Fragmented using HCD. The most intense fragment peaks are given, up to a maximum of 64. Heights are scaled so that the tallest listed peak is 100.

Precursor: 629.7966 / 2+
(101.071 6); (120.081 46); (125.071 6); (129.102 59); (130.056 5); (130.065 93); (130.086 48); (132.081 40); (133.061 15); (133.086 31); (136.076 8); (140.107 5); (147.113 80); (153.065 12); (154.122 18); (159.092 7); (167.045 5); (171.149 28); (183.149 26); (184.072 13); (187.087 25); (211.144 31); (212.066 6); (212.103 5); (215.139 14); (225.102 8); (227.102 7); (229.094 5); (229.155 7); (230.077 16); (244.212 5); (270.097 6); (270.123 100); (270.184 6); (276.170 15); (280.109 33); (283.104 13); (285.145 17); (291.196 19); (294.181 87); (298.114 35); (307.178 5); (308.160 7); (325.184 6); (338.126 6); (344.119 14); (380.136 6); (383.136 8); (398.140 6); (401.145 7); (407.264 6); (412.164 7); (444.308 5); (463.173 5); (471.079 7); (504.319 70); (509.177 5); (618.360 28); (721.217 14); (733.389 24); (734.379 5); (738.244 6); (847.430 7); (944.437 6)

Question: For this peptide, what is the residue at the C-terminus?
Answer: Lysine, i.e. K.

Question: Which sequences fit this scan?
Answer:
1. (-17.03)-QWNNDNPLFK [0.99]

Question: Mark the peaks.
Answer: 101.071 imm(Q), 120.081 imm(F), 129.102 y1-H2O, 130.086 y1-NH3, 147.113 y1, 159.092 imm(W), 183.149 int. PL-CO, 211.144 int. PL, 212.103 int. NP, 229.094 int. NN, 230.077 int. ND, 270.123 a2, 276.170 y2-H2O, 280.109 b2-H2O, 294.181 y2, 298.114 b2, 325.184 int. NPL, 344.119 int. NND, 407.264 y3, 412.164 b3, 504.319 y4, 509.177 b4-NH3, 618.360 y5, 733.389 y6, 738.244 b6-NH3, 847.430 y7, 944.437 y8-NH3

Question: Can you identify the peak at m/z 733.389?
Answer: For m/z 733.389, the assignment is y6: the last 6 residues (DNPLFK), charge 1+.